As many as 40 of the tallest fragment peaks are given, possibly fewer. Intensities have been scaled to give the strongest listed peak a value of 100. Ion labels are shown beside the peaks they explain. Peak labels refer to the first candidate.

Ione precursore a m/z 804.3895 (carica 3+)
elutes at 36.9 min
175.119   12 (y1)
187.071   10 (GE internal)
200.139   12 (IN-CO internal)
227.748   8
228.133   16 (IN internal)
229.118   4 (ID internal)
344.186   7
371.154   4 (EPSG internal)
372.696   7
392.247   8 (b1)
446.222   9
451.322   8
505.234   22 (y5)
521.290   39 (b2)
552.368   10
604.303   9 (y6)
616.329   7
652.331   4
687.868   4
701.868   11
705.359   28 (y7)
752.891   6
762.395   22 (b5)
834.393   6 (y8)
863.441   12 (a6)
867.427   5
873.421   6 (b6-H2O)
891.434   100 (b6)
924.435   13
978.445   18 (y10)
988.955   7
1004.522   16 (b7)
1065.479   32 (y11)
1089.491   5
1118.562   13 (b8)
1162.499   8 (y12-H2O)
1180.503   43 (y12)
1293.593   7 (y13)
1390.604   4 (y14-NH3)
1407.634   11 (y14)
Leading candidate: [TMTpro]-SEPSGEINIDSSGETVGSGER
Certainty: 99%
Modifications: a TMTpro tag on the N-terminus; Molecular formula: C91[13C]7H160N26[15N]2O42; From protein: Condensin-2 complex subunit D3 (NCAPD3, P42695); Species: Homo sapiens; Precursor neutral mass: 2410.147 Da; Order taken from the database: P3-G5, S12-G13, G17-E20

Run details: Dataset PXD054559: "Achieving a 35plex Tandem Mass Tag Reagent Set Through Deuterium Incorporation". Source species: Homo sapiens. The sample: material: cells. Protease used: trypsin. Fragmentation: HCD.